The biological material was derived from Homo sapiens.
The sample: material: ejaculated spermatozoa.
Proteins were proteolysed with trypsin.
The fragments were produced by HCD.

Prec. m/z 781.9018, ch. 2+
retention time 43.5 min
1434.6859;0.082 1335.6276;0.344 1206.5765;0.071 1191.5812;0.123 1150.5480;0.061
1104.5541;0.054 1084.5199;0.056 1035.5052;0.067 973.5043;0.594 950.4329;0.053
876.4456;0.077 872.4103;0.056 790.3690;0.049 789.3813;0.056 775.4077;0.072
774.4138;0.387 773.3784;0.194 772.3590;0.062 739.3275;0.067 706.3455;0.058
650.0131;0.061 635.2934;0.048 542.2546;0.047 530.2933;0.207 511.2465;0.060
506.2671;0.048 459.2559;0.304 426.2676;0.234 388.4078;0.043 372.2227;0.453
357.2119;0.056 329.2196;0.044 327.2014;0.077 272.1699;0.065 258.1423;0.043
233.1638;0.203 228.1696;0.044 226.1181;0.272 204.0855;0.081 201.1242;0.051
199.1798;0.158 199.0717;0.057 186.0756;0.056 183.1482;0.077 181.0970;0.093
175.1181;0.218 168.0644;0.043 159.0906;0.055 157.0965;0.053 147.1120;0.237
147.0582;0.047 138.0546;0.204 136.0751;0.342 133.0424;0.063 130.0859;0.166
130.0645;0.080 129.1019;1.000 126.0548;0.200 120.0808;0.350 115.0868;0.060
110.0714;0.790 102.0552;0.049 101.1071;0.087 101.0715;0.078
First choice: KVEGNFNPFASPQK
Est. probability: 0.99
Formula: C71H107N19O21; Mass error: +0.1 ppm; Share of listed intensity explained: 48%; Backbone bonds with an ion: 9 of 13; Neutral mass: 1561.789 Da; Order taken from the database: G4-N5, F6-N7, P8-F9, P12-Q13
Fragment ions:
129.10	y1-18
372.22	y3
774.41	y7
120.08	imm F
1335.63	y12
459.26	y4
147.11	y1
530.29	y5
773.38	prec-17^2+
130.09	y1-17
1191.58	b11
101.11	a1
1434.69	y13
101.07	imm Q
1206.58	y11
1035.51	y9
772.36	b7-17
511.25	b5-17
789.38	b7
357.21	b3
1104.55	b10
102.06	imm E
329.22	a3
228.17	b2
258.14	y2-17